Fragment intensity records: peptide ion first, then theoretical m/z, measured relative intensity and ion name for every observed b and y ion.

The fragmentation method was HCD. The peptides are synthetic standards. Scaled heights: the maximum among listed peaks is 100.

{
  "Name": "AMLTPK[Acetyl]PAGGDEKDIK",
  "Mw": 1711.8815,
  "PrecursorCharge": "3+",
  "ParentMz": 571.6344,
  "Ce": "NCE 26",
  "mass": [147.113, 203.085, 260.197, 316.169, 417.217, 515.264, 600.317, 648.843, 699.367, 747.388, 755.909, 821.429, 861.431, 1029.521, 1296.679],
  "i": [2, 20, 11, 7, 8, 4, 4, 100, 43, 3, 25, 2, 3, 24, 2],
  "ion": ["y1", "b2", "y2", "b3", "b4", "y10 2+", "y11 2+", "y12 2+", "y13 2+", "y6", "y14 2+", "y15 2+", "y8", "y10", "y12"]
}

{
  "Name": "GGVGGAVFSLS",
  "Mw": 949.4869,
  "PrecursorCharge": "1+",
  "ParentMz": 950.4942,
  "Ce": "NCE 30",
  "mass": [214.119, 219.134, 271.140, 306.166, 328.162, 399.199, 498.267, 552.303, 645.336, 680.361, 732.367, 845.452],
  "i": [4, 5, 8, 6, 9, 100, 44, 4, 16, 6, 9, 7],
  "ion": ["b3", "y2", "b4", "y3", "b5", "b6", "b7", "y5", "b8", "y7", "b9", "b10"]
}

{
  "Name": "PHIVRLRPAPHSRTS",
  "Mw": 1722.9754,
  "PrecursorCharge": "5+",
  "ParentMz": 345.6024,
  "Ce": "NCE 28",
  "mass": [106.050, 207.098, 225.619, 235.119, 291.524, 294.148, 302.190, 342.675, 347.554, 363.199, 379.905, 425.591, 426.720, 436.783, 450.231, 454.602, 459.600, 497.295, 520.827, 561.312, 587.290, 684.342],
  "i": [11, 4, 1, 22, 4, 3, 2, 9, 32, 19, 7, 1, 2, 2, 100, 2, 19, 42, 24, 3, 14, 5],
  "ion": ["y1", "y2", "y4 2+", "b2", "b7 3+", "y5 2+", "b5 2+", "y6 2+", "b9 3+", "y3", "b10 3+", "b11 3+", "y8 2+", "b7 2+", "y4", "b12 3+", "y12 3+", "y13 3+", "b9 2+", "y10 2+", "y5", "y6"]
}

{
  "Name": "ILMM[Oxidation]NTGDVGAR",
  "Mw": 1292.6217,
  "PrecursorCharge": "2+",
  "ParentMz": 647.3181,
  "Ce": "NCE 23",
  "mass": [175.119, 227.175, 246.156, 303.178, 358.216, 402.246, 468.714, 505.251, 517.273, 534.234, 574.294, 590.776, 619.294, 675.342, 720.342, 789.385, 892.390, 936.420, 991.459, 1067.461, 1180.545],
  "i": [3, 25, 2, 9, 5, 10, 5, 6, 2, 100, 13, 22, 3, 9, 2, 16, 4, 21, 3, 24, 2],
  "ion": ["y1", "b2", "y2", "y3", "b3", "y4", "y9 2+", "b4", "y5", "y10 2+", "y6", "y11 2+", "b5", "y7", "b6", "y8", "b8", "y9", "b9", "y10", "y11"]
}

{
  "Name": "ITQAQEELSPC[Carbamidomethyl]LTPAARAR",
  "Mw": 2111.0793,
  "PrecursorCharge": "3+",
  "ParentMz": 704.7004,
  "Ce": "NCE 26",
  "mass": [215.139, 321.196, 343.198, 371.720, 414.235, 542.293, 556.803, 600.319, 656.861, 671.336, 721.383, 785.904, 800.378, 849.933, 885.452, 949.481, 1000.005, 1000.495],
  "i": [10, 3, 7, 2, 9, 4, 17, 27, 28, 2, 41, 67, 2, 73, 100, 48, 18, 21],
  "ion": ["b2", "y6 2+", "b3", "y7 2+", "b4", "b5", "y10 2+", "y11 2+", "y12 2+", "b6", "y13 2+", "y14 2+", "b7", "y15 2+", "y16 2+", "y17 2+", "y18 2+", "b9"]
}